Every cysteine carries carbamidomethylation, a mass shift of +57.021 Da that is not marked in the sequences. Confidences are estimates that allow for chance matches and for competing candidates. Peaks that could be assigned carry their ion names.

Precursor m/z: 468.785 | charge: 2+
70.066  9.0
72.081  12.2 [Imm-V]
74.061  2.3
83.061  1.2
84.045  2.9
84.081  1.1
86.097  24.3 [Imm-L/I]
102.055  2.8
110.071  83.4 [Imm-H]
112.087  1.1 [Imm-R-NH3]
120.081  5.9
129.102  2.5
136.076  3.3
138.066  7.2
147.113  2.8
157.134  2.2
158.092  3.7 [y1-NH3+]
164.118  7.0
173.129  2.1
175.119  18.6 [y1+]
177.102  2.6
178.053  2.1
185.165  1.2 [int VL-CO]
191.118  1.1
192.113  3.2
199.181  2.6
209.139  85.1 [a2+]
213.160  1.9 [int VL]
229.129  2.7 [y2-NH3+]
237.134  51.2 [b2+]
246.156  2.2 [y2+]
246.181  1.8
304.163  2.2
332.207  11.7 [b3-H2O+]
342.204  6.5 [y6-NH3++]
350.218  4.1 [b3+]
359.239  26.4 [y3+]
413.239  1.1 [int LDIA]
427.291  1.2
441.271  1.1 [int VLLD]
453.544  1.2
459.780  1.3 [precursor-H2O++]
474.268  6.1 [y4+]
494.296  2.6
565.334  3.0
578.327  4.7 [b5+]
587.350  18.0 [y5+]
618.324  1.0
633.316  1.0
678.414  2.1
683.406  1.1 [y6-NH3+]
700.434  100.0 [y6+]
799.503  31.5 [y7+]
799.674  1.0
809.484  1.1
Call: HVLLDIAR
Estimated confidence: 99%
Molecular formula: C42H73N13O11 | Monoisotopic mass: 935.5553 Da | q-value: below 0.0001 | Taxon: Amycolatopsis mediterranei | Measured neutral mass: 935.555 Da

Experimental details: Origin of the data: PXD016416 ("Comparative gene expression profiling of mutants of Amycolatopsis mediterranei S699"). Material from Amycolatopsis mediterranei S699 was analysed. Sample details: material: cells. Proteins were digested with trypsin. Note that the instrument was Q Exactive.